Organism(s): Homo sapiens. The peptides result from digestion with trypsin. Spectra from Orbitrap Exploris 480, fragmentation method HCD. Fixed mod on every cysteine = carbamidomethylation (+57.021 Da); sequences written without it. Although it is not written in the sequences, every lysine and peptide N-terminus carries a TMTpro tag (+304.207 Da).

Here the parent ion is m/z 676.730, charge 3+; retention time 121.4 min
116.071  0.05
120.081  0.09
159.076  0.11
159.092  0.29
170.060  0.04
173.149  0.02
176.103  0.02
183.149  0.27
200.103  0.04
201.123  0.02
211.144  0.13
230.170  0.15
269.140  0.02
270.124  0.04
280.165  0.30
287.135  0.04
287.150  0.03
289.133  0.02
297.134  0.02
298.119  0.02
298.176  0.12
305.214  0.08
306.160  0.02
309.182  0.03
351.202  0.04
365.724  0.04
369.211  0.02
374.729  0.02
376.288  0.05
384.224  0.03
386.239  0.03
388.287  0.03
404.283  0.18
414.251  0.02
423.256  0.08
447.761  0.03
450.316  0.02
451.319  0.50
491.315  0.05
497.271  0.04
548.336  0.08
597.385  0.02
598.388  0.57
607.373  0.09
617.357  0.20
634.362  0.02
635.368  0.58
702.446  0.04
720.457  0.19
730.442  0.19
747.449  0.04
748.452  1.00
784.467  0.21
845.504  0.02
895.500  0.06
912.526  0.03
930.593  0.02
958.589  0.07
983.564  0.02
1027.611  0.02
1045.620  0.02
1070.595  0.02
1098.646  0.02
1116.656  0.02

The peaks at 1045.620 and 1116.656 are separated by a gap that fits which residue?
The residue mass of alanine (A) is 71.037, which matches the gap of 71.036.

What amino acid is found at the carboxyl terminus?
Lysine, written K.

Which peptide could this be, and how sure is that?
VSGSLPISAQWFK
Probability: 99%

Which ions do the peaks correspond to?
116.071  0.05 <?>
120.081  0.09 <imm. F>
159.076  0.11 <int(SA)>
159.092  0.29 <imm. W>
170.060  0.04 <?>
173.149  0.02 <?>
176.103  0.02 <?>
183.149  0.27 <int(LP-CO)>
200.103  0.04 <int(AQ)>
201.123  0.02 <int(SL)>
211.144  0.13 <int(LP)>
230.170  0.15 <?>
269.140  0.02 <?>
270.124  0.04 <?>
280.165  0.30 <int(SLP-H2O)>
287.135  0.04 <int(SAQ)>
287.150  0.03 <?>
289.133  0.02 <?>
297.134  0.02 <?>
298.119  0.02 <?>
298.176  0.12 <int(SLP)>
305.214  0.08 <tag ion>
306.160  0.02 <?>
309.182  0.03 <?>
351.202  0.04 <?>
365.724  0.04 <?>
369.211  0.02 <int(PISA)>
374.729  0.02 <?>
376.288  0.05 <a1>
384.224  0.03 <y3-NH3++>
386.239  0.03 <?>
388.287  0.03 <?>
404.283  0.18 <b1>
414.251  0.02 <?>
423.256  0.08 <?>
447.761  0.03 <?>
450.316  0.02 <?>
451.319  0.50 <y1>
491.315  0.05 <b2>
497.271  0.04 <int(PISAQ)>
548.336  0.08 <b3>
597.385  0.02 <?>
598.388  0.57 <y2>
607.373  0.09 <a4>
617.357  0.20 <b4-H2O>
634.362  0.02 <?>
635.368  0.58 <b4>
702.446  0.04 <?>
720.457  0.19 <a5>
730.442  0.19 <b5-H2O>
747.449  0.04 <?>
748.452  1.00 <b5>
784.467  0.21 <y3>
845.504  0.02 <b6>
895.500  0.06 <y4-NH3>
912.526  0.03 <y4>
930.593  0.02 <a7>
958.589  0.07 <b7>
983.564  0.02 <y5>
1027.611  0.02 <b8-H2O>
1045.620  0.02 <b8>
1070.595  0.02 <y6>
1098.646  0.02 <b9-H2O>
1116.656  0.02 <b9>